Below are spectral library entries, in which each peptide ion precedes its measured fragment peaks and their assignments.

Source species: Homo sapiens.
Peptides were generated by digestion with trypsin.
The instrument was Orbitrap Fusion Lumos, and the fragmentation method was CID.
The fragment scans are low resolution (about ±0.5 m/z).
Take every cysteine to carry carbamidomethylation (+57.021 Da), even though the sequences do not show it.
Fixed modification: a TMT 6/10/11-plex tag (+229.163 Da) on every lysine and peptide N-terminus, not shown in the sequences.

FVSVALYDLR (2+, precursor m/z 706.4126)
230.18	9	?
288.17	46	y2
329.21	6	?
343.35	7	?
376.26	6	?
377.19	6	b1
456.35	22	?
473.26	4	?
476.31	14	b2
547.36	6	?
560.44	5	?
563.32	6	b3
569.41	40	?
575.34	86	?
662.45	11	b4
678.43	17	?
682.61	7	?
686.54	9	?
688.45	5	?
689.57	5	?
694.53	5	?
697.44	10	prec-H2O^2
733.47	13	b5
843.54	52	?
846.62	12	b6
936.48	10	y8
939.52	5	?
956.67	9	?
1009.58	5	b7
1035.51	10	y9
1069.60	8	?
1124.61	100	b8
1125.64	3	b8 13C
1182.69	7	?
1237.71	4	b9
1253.64	8	?
1254.67	8	?
1255.70	6	?
1256.68	6	?
1257.69	6	?
Confidence in the match: 99%